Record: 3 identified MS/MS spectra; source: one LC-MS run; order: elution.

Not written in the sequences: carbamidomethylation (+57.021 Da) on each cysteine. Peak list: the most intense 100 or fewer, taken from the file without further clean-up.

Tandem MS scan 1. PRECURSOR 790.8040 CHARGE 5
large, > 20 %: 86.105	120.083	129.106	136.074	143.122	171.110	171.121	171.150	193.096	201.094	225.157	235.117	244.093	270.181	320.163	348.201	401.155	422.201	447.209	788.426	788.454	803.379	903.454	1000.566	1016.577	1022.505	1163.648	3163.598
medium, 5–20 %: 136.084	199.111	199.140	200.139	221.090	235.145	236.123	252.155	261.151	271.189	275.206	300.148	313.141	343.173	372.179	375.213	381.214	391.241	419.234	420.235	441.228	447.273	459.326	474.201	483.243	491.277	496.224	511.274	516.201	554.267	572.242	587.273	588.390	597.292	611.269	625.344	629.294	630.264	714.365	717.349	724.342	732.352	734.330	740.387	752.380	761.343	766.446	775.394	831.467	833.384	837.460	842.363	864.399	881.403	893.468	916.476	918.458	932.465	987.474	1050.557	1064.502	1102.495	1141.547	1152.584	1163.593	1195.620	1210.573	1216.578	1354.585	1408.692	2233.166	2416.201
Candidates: {"VAVVGYVVPHIPTWEASTPEHFAGLEFLDAEEALKK": "90%"}
Modified residues: none | Intensity explained: 16% | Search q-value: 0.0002
Labelled peaks:
mz,ion
120.08,immonium F
136.07,immonium Y
171.11,b2
270.18,b3
275.21,y2
459.33,y4
788.45,y7
1016.58,y9
1022.51,y18++
1163.65,y10
1216.58,y22++
1408.69,y25++
3163.60,y28

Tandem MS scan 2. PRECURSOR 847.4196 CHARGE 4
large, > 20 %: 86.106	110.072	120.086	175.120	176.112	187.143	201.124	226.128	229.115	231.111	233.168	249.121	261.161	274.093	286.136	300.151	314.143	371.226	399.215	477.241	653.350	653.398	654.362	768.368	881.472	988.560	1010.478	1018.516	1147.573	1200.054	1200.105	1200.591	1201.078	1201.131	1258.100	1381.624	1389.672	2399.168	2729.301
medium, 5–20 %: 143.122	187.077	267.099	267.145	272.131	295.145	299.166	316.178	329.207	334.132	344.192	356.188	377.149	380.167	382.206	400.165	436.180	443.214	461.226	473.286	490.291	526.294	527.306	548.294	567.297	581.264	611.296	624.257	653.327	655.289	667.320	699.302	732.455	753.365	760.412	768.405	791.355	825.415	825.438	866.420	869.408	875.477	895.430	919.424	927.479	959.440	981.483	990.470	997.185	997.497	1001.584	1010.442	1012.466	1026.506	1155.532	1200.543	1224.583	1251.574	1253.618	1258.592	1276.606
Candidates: {"VEGIIFTLDPMGNPIREDLEEHIDYLTTR": "90%"}
Modified residues: none | Intensity explained: 37% | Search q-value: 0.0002
Labelled peaks:
mz,ion
110.07,immonium H
175.12,y1
201.12,a2
229.12,b2
286.14,b3
300.15,int(EGI)
371.23,a4
382.21,int(GNPI)
399.22,b4
490.29,y4
653.35,y5
760.41,b7
768.37,y6
881.47,y7
895.43,y14++
990.47,b18-H2O++
1018.52,y8
1147.57,y9
1200.11,y20++
1253.62,b22++
1276.61,y10
1389.67,y11
2399.17,y20

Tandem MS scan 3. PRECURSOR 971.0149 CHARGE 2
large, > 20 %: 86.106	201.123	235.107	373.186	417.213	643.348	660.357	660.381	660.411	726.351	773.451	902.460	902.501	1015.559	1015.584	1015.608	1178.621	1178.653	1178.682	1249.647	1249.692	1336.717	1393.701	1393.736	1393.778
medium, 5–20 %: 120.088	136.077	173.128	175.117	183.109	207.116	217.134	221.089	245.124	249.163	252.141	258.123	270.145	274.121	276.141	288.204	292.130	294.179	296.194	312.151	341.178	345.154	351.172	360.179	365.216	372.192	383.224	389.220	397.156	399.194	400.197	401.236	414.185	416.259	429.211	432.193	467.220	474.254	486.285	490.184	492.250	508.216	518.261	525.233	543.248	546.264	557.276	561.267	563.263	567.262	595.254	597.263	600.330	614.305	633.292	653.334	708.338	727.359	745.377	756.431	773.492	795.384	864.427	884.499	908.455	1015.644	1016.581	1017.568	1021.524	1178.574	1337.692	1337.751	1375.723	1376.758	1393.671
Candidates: {"LSLSFGSAYIELPFQIR": "99%"}
Modified residues: none | Intensity explained: 45% | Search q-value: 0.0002
Labelled peaks:
mz,ion
136.08,immonium Y
173.13,a2
175.12,y1
183.11,b2-H2O
201.12,b2
288.20,y2
296.19,b3-H2O
373.19,int(PFQ)
383.22,b4-H2O
401.24,b4
416.26,y3
643.35,y5-NH3
660.36,y11-NH3++
660.38,y5
745.38,b8-H2O
756.43,y6-NH3
773.45,y6
884.50,y7-H2O
902.50,y7
908.46,b9-H2O
1015.58,y8
1016.58,y8 iso1
1021.52,b10-H2O
1178.65,y9
1249.69,y10
1336.72,y11
1375.72,y12-H2O
1393.74,y12

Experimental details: The sample: organism: Helicobacter pylori. For digestion, trypsin was used.